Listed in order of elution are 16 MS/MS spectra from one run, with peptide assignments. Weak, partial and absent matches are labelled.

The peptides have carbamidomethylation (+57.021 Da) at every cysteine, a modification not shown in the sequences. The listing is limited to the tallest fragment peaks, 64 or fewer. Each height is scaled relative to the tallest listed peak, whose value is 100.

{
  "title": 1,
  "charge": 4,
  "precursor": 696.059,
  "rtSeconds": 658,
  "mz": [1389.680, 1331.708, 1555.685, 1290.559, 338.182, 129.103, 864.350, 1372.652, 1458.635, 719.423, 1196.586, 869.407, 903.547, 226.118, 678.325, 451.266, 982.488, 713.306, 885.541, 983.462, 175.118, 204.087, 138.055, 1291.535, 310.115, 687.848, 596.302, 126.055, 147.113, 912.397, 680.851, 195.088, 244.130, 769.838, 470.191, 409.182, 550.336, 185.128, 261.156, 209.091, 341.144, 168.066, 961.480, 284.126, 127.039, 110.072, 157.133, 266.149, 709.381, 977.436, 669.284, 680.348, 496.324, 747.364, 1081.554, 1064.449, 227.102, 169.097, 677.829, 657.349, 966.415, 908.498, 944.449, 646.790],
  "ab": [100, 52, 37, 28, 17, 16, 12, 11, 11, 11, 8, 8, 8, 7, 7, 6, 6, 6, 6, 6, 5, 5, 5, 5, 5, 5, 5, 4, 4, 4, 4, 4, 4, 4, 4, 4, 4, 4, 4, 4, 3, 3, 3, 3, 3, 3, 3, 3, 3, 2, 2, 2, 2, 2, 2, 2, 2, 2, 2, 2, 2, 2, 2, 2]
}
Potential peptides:
1) DKPDQEAQANEPPAPESDDKNDENK | 0.99
Assignments: y1-H2O (129.10); y1 (147.11); b2-H2O (226.12); b2-NH3 (227.10); b2 (244.13); y2 (261.16); PPA internal (266.15); b5-NH3 2+ (284.13); PDQ internal (341.14); PDQE internal (470.19); PDQEAQ internal (669.28); b6 (713.31); y6 (747.36); y14-NH3 2+ (769.84); b8 (912.40); b9-NH3 (966.42); y9 (1064.45); y11 (1290.56); y13 (1458.64); y14 (1555.69)

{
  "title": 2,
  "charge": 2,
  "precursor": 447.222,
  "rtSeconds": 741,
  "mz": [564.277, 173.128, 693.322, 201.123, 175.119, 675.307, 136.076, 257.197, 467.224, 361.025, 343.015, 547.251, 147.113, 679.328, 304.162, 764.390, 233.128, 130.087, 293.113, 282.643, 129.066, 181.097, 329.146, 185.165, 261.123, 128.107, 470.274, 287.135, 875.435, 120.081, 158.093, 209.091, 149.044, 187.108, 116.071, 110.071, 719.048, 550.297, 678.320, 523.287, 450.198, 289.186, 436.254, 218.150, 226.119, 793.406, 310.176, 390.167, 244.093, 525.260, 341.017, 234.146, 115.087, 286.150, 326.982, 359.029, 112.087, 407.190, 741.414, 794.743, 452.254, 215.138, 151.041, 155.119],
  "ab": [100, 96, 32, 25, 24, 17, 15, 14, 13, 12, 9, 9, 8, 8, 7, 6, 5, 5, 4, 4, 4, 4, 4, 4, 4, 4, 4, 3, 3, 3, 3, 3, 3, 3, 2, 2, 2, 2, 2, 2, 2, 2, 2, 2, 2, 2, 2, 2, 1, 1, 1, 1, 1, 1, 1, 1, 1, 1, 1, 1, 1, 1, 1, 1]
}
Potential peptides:
1) SLEPYER | 0.99
Assignments: imm R-NH3 (112.09); imm Y (136.08); y1-NH3 (158.09); a2 (173.13); y1 (175.12); b2 (201.12); PY-CO internal (233.13); PY internal (261.12); y4 2+ (282.64); y2-H2O (286.15); y2-NH3 (287.14); YE internal (293.11); y2 (304.16); EPY internal (390.17); y3-NH3 (450.20); y3 (467.22); y4-NH3 (547.25); y4 (564.28); y5-H2O (675.31); y5 (693.32)

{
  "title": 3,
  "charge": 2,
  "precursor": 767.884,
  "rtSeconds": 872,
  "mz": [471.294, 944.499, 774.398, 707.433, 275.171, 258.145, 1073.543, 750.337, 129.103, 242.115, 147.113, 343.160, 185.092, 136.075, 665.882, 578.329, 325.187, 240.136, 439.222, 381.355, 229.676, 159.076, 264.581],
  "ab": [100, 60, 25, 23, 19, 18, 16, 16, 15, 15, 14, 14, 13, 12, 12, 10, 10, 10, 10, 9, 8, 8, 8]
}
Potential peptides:
1) ASTTTEGLDSTPVQK | 0.99
Assignments: y1-H2O (129.10); y1 (147.11); b2 (159.08); b3-H2O (242.12); y2-NH3 (258.15); y2 (275.17); PVQ internal (325.19); b4-H2O (343.16); y4 (471.29); y7 (774.40); y9 (944.50); y10 (1073.54)

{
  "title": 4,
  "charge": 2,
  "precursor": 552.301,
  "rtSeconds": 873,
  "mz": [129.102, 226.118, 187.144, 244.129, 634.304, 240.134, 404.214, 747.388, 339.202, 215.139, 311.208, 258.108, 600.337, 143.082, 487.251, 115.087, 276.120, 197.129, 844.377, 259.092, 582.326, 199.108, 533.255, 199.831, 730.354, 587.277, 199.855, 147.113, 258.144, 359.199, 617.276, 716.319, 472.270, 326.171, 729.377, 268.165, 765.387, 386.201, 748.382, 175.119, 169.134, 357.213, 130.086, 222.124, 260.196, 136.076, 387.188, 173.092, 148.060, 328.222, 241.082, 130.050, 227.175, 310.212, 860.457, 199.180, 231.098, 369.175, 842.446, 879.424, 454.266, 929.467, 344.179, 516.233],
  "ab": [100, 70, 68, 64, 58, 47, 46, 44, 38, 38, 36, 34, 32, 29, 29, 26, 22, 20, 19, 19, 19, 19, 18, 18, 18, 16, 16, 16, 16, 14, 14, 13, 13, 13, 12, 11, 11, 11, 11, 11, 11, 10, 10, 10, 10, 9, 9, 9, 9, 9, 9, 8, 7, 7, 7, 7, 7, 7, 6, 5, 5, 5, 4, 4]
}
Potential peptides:
1) AATLLTEKQE | 0.99
Assignments: a2 (115.09); y1-H2O (130.05); b2 (143.08); y1 (148.06); AT internal (173.09); TL-CO internal (187.14); TL-H2O internal (197.13); LL-CO internal (199.18); TL internal (215.14); b3-H2O (226.12); LL internal (227.18); TE internal (231.10); EK-H2O internal (240.13); b3 (244.13); y2-H2O (258.11); EK internal (258.14); y2-NH3 (259.09); y2 (276.12); TLL-H2O internal (310.21); LTE-H2O internal (326.17); TLL internal (328.22); b4-H2O (339.20); LTE internal (344.18); b4 (357.21); y3-H2O (386.20); y3-NH3 (387.19); y3 (404.21); TEKQ internal (487.25); y4-NH3 (516.23); y4 (533.26); y5-NH3 (617.28); y5 (634.30); y6-H2O (729.38); y6-NH3 (730.35); y6 (747.39)

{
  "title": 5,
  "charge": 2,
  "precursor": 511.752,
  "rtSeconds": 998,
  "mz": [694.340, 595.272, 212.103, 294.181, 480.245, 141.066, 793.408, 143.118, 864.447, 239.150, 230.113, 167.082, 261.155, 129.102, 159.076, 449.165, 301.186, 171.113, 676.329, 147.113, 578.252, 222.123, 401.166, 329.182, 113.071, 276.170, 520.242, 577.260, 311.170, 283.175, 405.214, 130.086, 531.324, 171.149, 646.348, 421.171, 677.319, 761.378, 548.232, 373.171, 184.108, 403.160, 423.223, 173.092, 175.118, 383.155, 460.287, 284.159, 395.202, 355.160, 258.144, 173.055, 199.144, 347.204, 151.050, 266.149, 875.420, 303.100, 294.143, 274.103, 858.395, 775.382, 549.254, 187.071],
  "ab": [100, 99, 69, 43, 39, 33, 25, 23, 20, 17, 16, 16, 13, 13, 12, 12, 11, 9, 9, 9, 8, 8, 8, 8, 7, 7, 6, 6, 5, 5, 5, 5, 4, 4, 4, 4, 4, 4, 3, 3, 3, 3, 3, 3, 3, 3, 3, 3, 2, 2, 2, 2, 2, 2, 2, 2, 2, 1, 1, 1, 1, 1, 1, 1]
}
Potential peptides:
1) FNDDAIATR | 0.90
Assignments: y1 (175.12); y3 (347.20); y4 (460.29); y5 (531.32); y6 (646.35); y7 (761.38); y8-NH3 (858.40); y8 (875.42)

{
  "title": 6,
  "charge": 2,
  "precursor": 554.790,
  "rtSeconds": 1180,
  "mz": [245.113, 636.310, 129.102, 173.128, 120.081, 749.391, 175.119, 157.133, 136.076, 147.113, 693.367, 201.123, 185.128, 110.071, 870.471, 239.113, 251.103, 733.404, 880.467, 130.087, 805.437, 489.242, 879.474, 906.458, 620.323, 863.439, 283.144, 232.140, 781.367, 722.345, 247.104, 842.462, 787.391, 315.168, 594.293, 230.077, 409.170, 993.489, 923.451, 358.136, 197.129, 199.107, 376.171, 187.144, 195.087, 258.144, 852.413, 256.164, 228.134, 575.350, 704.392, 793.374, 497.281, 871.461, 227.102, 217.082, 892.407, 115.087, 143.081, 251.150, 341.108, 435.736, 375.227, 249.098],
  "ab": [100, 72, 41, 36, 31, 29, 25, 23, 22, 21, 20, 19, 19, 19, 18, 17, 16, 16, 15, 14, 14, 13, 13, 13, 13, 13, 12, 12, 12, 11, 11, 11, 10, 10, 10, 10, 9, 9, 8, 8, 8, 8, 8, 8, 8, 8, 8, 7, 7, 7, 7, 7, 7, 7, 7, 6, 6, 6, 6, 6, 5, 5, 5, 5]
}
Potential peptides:
1) THHISEGSIK | 0.90
Assignments: imm H (110.07); y1-H2O (129.10); y1-NH3 (130.09); y1 (147.11); b2 (239.11); y5-H2O 2+ (258.14); b3 (376.17); y8 2+ (435.74); y6 (620.32); y7 (733.40); y8 (870.47)
Further peaks fit a co-eluting peptide: DNQIFQEGR [z=2] - y1 (175.12); b2 (230.08); y2 (232.14); b3 (358.14); y4 (489.24); y5 (636.31); y6 (749.39)

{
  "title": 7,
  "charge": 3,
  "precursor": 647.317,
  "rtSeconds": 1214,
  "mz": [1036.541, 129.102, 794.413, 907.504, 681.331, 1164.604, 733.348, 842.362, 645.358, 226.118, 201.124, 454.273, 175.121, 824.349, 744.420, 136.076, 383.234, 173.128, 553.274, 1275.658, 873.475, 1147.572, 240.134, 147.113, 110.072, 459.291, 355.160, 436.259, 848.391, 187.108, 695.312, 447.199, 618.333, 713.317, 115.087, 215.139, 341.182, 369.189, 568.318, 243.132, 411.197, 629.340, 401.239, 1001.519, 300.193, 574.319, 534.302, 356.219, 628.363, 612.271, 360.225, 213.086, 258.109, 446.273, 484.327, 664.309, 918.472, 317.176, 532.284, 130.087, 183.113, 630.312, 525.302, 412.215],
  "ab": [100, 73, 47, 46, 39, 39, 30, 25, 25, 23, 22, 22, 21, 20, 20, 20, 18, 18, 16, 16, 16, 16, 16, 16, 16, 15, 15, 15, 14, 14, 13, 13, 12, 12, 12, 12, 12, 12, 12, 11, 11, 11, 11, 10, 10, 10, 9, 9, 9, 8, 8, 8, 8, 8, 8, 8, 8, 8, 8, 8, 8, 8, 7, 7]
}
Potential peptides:
1) SSVHSNTEPQEVADVNVK | 0.99
Assignments: imm H (110.07); y1-H2O (129.10); y1-NH3 (130.09); y1 (147.11); EPQ internal (355.16); y3 (360.23); b4 (411.20); y4 (459.29); y5 (574.32); b6 (612.27); y6 (645.36); b7-H2O (695.31); b7 (713.32); y7 (744.42); b8-H2O (824.35); b8 (842.36); y8 (873.48); y9 (1001.52)
Further peaks fit a co-eluting peptide: KQELLQSYQR [z=2] - y1 (175.12); y4 (553.27); y5 (681.33); y6 (794.41); y7 (907.50); y8 (1036.54); y9 (1164.60)

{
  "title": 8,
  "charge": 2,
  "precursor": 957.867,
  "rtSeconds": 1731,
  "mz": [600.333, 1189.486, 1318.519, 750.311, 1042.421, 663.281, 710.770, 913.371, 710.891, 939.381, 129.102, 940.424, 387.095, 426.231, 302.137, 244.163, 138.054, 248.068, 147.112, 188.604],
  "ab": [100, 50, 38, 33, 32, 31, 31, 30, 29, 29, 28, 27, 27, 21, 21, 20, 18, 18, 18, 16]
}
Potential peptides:
1) ADSCYEFEYSGCQGNK | 0.90
Assignments: y1-H2O (129.10); y1 (147.11); y6 (663.28); y7 (750.31); y8 (913.37); y9 (1042.42); y10 (1189.49); y11 (1318.52)

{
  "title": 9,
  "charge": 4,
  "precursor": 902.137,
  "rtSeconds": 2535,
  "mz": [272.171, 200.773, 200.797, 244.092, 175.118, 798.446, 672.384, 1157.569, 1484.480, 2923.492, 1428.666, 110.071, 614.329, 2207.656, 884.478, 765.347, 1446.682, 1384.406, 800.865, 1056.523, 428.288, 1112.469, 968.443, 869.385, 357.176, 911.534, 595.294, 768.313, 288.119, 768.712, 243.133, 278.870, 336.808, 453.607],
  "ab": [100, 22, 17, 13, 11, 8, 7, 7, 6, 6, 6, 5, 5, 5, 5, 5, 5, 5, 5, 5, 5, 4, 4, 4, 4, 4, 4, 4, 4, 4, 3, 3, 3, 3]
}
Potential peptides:
1) RRGDEEAASGVGAGSEAHITPGDEDEEDHDEDPR | 0.60
2) none of these | 0.40
Assignments: imm H (110.07); y1 (175.12); b4 2+ (243.13); y2 (272.17); SEA internal (288.12); b16 2+ (765.35); y6 (768.31); b17 2+ (800.87); b18 2+ (869.39)

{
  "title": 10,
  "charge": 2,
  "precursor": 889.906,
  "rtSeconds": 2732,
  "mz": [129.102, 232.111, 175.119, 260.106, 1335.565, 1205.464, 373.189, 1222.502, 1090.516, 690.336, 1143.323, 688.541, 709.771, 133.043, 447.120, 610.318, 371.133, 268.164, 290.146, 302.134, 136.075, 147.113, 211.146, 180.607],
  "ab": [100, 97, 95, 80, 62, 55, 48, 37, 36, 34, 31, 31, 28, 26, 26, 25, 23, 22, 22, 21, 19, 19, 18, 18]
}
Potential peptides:
1) CVLALQECDADTLDR | 0.99
Assignments: a1 (133.04); y1 (175.12); a2 (232.11); b2 (260.11); y2 (290.15); b3 (373.19); y6 (690.34); y10-NH3 (1205.46); y10 (1222.50)

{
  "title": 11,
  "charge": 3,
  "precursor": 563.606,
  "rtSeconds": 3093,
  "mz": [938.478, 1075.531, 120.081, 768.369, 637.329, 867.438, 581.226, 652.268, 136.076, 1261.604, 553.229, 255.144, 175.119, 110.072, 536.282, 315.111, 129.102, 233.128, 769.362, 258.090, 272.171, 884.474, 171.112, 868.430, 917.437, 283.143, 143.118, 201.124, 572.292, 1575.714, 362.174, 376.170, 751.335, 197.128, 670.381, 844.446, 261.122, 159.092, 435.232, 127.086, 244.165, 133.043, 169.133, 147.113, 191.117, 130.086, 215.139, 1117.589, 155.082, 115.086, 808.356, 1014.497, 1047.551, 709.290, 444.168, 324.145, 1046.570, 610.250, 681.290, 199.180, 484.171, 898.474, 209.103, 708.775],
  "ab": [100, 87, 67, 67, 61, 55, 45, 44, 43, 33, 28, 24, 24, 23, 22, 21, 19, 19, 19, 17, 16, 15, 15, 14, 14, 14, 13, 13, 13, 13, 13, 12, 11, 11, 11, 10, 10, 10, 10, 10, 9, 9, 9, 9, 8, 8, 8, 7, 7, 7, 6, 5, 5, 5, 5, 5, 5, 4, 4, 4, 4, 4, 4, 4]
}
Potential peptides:
1) LGPCWHAVMTTYPR | 0.99
Assignments: imm H (110.07); GP-CO internal (127.09); imm C(cam) (133.04); imm Y (136.08); a2 (143.12); GP internal (155.08); imm W (159.09); b2 (171.11); y1 (175.12); HA internal (209.10); YP-CO internal (233.13); y2-NH3 (255.14); PC internal (258.09); YP internal (261.12); y2 (272.17); GPC internal (315.11); WH internal (324.15); b6 2+ (376.17); y3 (435.23); PCW internal (444.17); y4 (536.28); PCWH internal (581.23); y5 (637.33); PCWHA internal (652.27); b6 (751.34); y6 (768.37); y7 (867.44); y8 (938.48); y9 (1075.53); y10 (1261.60); y13 (1575.71)

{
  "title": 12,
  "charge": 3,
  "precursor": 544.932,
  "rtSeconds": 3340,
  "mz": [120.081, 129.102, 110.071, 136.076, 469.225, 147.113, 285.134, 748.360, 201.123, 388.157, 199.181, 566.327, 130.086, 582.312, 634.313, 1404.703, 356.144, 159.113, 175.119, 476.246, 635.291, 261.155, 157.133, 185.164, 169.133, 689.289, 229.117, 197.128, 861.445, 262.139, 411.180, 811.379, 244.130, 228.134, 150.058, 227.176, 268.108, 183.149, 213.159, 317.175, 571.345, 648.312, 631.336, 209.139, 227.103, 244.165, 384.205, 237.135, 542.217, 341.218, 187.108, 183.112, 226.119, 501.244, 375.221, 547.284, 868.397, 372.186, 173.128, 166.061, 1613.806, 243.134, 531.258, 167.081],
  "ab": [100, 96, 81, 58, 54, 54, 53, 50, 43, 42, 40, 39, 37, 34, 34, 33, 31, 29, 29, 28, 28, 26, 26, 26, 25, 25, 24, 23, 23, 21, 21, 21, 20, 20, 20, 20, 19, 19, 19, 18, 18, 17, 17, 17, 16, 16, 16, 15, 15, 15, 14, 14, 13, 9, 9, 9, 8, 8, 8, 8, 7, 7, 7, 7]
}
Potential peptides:
1) FHVPFHGDDYSAIK | 0.90
Assignments: imm H (110.07); imm F (120.08); y1-H2O (129.10); y1-NH3 (130.09); imm Y (136.08); y1 (147.11); y4-NH3 2+ (201.12); b2 (285.13); b3 (384.21); b8 2+ (469.23); y7 (811.38); y8 (868.40)

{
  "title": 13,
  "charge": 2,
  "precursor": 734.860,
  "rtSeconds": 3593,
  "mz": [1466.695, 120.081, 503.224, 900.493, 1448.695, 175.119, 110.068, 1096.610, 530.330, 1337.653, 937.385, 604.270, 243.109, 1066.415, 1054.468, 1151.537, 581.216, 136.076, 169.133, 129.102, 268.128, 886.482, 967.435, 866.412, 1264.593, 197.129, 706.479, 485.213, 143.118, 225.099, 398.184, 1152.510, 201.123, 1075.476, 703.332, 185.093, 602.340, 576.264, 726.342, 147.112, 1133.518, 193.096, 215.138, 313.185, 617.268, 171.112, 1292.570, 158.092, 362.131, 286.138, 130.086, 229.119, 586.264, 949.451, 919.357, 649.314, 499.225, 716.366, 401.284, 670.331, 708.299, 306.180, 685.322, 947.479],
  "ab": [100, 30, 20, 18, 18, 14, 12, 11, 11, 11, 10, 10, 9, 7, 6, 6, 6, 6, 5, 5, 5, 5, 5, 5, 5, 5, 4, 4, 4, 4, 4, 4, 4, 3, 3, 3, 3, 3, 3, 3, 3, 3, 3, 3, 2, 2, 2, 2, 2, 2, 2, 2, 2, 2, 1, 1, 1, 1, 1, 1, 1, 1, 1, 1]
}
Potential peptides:
1) GLFPSTYVTPYHS | 0.99
Assignments: imm F (120.08); imm Y (136.08); a2 (143.12); b2 (171.11); y2-H2O (225.10); y2 (243.11); PST-H2O internal (268.13); PST internal (286.14); PYH internal (398.18); y4-H2O (485.21); TPYH internal (499.23); y4 (503.22); y10 2+ (576.26); y5-H2O (586.26); y5 (604.27); PSTYVT internal (649.31); y6-H2O (685.32); y6 (703.33); prec-NH3 2+ (726.34); y7 (866.41); y8-H2O (949.45); y8 (967.44); y9 (1054.47); y10-H2O (1133.52); y10 (1151.54)

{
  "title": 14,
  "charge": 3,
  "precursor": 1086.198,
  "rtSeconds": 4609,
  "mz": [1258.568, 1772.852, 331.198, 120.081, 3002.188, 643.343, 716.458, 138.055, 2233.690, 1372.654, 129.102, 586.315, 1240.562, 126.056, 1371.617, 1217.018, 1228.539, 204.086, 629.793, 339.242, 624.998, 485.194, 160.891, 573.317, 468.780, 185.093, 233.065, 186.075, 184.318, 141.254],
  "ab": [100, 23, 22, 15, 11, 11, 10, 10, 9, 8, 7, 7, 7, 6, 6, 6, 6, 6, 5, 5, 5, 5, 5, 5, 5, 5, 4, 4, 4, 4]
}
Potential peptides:
1) KPIPDPEAQEFSTANFLLPSGQDMGPSAPSK | 0.60
2) none of these | 0.40
Assignments: imm F (120.08); y1-H2O (129.10); PS internal (185.09); y3 (331.20); b3 (339.24); y6 (586.32); y13 2+ (629.79); y7 (643.34); y13-H2O (1240.56); y13 (1258.57); b16 (1772.85)

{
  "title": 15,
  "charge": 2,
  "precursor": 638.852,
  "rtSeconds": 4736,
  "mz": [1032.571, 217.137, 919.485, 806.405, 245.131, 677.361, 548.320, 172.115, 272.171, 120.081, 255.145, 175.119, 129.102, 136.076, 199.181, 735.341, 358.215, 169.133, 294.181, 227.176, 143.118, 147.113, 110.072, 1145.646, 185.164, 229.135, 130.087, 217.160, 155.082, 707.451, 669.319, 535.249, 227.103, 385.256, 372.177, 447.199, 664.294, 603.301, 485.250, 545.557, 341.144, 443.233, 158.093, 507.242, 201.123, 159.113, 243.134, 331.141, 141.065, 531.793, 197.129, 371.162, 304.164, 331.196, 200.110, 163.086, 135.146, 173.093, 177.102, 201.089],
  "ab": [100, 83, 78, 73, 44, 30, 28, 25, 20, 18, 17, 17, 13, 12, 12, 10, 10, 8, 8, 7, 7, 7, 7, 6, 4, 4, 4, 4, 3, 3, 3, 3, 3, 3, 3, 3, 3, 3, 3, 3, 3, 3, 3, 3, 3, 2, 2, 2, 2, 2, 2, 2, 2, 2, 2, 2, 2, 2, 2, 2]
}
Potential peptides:
1) MILLEEYIPR | 0.99
Assignments: imm Y (136.08); y1-NH3 (158.09); y1 (175.12); IL-CO internal (199.18); a2 (217.14); IL internal (227.18); LE internal (243.13); b2 (245.13); y2-NH3 (255.15); y2 (272.17); b3 (358.22); LEE internal (372.18); y3 (385.26); y4 (548.32); y5 (677.36); y6 (806.41); y7 (919.49); y8 (1032.57); y9 (1145.65)

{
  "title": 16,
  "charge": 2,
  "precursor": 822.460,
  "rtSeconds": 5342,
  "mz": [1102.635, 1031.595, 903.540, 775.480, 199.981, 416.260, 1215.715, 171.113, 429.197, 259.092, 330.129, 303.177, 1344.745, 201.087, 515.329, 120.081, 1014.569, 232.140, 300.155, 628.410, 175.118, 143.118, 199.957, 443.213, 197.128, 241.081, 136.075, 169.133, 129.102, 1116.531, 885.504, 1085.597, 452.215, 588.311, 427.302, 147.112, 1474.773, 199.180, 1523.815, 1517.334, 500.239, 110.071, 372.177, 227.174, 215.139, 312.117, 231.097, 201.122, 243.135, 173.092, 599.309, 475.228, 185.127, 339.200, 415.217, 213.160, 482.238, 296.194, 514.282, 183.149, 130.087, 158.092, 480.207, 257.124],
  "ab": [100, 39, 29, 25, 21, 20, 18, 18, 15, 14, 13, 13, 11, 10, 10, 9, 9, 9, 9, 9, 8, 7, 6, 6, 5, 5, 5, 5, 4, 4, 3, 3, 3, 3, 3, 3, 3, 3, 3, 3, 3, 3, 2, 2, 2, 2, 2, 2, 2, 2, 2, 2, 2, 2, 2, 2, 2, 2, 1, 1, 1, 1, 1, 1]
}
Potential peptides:
1) VAEEIAQQFLVLAGR | 0.99
Assignments: imm F (120.08); a2 (143.12); y1-NH3 (158.09); b2 (171.11); AE-CO internal (173.09); y1 (175.12); IA internal (185.13); AE internal (201.09); LV internal (213.16); EI-CO internal (215.14); EE-CO internal (231.10); y2 (232.14); EE-H2O internal (241.08); EI internal (243.14); QQ internal (257.12); EE internal (259.09); b3 (300.16); y3 (303.18); AEE-H2O internal (312.12); AEE internal (330.13); EEI internal (372.18); y4 (416.26); b4 (429.20); AEEI internal (443.21); AQQF internal (475.23); y5 (515.33); y6 (628.41); y7 (775.48); y8 (903.54); y9-NH3 (1014.57); y9 (1031.60); y10 (1102.64); y11 (1215.72)

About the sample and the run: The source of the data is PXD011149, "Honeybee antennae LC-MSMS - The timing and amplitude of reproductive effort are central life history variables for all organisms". The sample analysed here came from Apis mellifera. Nurse bee antennae homogenized in liquid nitrogen, urea/thiourea/CHAPS lysis, trypsin digestion, high pH reversed-phase fractionation into 7 fractions; nano-LC-MS/MS on Q Exactive HF with EASY-nLC 1200; label-free quantification in PEAKS. The digesting enzyme was trypsin.